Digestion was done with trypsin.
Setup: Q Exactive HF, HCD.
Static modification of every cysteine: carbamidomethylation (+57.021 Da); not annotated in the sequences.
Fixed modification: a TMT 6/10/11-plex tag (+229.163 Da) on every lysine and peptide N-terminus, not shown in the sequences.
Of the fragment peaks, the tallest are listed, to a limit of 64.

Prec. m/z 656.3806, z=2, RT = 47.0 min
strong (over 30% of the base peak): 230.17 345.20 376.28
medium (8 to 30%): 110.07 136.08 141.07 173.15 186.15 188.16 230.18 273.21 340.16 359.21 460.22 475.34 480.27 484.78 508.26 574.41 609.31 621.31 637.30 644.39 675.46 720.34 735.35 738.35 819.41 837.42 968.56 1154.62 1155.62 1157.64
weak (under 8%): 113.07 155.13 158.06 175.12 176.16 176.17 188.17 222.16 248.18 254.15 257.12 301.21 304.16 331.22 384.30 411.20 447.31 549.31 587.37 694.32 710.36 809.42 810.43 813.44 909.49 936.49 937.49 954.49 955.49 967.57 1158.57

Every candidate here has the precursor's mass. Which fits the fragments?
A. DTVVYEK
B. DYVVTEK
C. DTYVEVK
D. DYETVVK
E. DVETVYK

D, that is, DYETVVK.

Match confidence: 99%
Fragment ions: Y immonium at 136.08, whole tag at 230.17, b1 at 345.20, y1 at 376.28, y2 at 475.34, a2 at 480.27, b2 at 508.26, y3 at 574.41, a3 at 609.31, b3 at 637.30, y4 at 675.46, a4 at 710.36, b4-H2O at 720.34, b4 at 738.35, a5 at 809.42, b5-H2O at 819.41, b5 at 837.42, b6 at 936.49, b6 M+1 at 937.49, y6 at 967.57